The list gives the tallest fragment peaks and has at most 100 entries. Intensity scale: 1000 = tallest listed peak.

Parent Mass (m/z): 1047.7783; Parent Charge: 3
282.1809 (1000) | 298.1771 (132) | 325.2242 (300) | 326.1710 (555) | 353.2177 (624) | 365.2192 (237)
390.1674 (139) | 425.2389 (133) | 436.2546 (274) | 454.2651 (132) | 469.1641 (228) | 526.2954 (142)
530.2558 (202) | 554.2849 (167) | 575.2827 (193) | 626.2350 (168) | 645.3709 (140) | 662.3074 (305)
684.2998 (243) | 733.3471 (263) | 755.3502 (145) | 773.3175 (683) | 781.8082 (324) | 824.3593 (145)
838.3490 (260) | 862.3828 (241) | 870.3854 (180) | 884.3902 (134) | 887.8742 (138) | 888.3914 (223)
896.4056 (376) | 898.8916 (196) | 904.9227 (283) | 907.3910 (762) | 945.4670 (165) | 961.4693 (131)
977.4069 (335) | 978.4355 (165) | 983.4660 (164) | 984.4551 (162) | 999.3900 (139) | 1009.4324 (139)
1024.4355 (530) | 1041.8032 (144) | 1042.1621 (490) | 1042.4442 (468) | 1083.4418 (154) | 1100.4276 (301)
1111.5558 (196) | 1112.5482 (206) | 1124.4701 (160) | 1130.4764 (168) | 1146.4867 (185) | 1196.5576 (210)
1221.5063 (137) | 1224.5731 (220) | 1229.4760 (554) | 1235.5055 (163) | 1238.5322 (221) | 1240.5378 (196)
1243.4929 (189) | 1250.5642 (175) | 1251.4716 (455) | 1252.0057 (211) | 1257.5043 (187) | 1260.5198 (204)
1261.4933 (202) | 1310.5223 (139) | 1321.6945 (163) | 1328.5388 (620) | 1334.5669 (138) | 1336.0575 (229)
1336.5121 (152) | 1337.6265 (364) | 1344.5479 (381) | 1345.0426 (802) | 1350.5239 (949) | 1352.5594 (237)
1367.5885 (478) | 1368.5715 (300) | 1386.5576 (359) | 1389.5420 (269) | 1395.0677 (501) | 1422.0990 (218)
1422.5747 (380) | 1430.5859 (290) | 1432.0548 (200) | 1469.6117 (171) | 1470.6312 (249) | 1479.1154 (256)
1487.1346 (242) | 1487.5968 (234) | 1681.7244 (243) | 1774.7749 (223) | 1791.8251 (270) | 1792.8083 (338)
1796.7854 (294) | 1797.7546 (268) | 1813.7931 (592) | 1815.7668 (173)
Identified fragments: {"575.2827": "y5+", "662.3074": "y6+ +S", "733.3471": "y7+ +A", "862.3828": "y8+ +E", "977.4069": "y9+ +D", "1124.4701": "y10+ +F", "1238.5322": "y11+ +N", "1367.5885": "y12+ +E", "684.2998": "y12++", "1791.8251": "y16+", "896.4056": "y16++", "1344.5479": "y24++", "1395.0677": "y25++ +T", "1430.5859": "y26++ +A", "1487.1346": "y27++ +L", "282.1809": "b3+ +APL", "353.2177": "b4+ +A", "454.2651": "b5+ +T", "755.3502": "b8+ +GED", "870.3854": "b9+ +D", "1100.4276": "b11+ +DD", "1251.4716": "b12+ +E[+21.9819]", "1350.5239": "b13+ +V", "1774.7749": "b17+", "1469.6117": "b27++", "1221.5063": "y11-NH3+", "887.8742": "y16-NH3++", "1386.5576": "y25-NH3++", "436.2546": "b5-H2O+", "325.2242": "a4+", "326.1710": "int PDL", "425.2389": "int VPDL", "554.2849": "int PDLVE", "1345.0426": "y24++ isotope"}
Top hit: APLATGEDDDDEVPDLVENFDEASKNEAN with a sodium ion in place of a proton (+21.982 Da) (unlocalised)
P(correct): 90%

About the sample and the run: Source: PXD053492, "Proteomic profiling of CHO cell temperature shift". Organism of origin: Cricetulus griseus. Sample details: strain: CHO-K1 (monoclonal antibody producing); material: cells; medium: SFM-II; treatment: temperature shift to 31 °C. Digestion of the proteins employed trypsin. Acquisition details: instrument Orbitrap Eclipse, fragmentation HCD.